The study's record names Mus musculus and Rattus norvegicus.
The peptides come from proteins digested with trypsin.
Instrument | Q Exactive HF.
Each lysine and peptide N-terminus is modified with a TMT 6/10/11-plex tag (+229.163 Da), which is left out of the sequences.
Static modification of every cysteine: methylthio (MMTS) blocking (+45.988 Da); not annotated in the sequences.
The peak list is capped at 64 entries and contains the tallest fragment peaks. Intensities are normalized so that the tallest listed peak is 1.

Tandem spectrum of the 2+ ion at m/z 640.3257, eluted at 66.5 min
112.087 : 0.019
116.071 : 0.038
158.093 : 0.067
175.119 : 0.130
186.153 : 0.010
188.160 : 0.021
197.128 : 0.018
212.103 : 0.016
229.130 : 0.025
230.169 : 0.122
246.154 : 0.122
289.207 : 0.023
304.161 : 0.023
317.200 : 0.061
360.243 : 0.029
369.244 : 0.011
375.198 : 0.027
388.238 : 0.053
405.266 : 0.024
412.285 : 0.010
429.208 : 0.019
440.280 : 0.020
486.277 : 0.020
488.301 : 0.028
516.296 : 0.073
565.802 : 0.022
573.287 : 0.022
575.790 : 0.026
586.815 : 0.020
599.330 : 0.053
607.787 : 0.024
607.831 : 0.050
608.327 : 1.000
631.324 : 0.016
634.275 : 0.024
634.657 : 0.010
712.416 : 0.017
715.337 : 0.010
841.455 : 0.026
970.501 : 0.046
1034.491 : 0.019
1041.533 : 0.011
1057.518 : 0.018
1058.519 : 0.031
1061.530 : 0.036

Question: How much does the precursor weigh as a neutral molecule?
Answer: Result 1278.637 Da; calc: (m/z − 1.00728) × 2.

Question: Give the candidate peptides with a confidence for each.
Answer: SAQM[+15.9949]LEEAR - 99%

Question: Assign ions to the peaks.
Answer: imm(R-NH3) 112.087, y1-NH3 158.093, y1 175.119, y2-NH3 229.130, intact tag 230.169, y2 246.154, a1 289.207, b1 317.200, a2 360.243, y3 375.198, b2 388.238, a3 488.301, b3 516.296, b4-CH4SO 599.330, precursor-CH4SO^2+ 608.327, precursor-H2O^2+ 631.324, b5-CH4SO 712.416, b6-CH4SO 841.455, b7-CH4SO 970.501, b7 1034.491, b8-CH4SO 1041.533

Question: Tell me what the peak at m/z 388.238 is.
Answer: The m/z 388.238 peak is b2, meaning the first 2 residues (SA), charge 1+.

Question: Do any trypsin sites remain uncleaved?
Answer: The peptide contains none.

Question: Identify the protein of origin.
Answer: ELKS/Rab6-interacting/CAST family member 1 (Erc1, Q99MI1, Mus musculus), residues 811 to 819 (other genes whose proteins hold it: 1).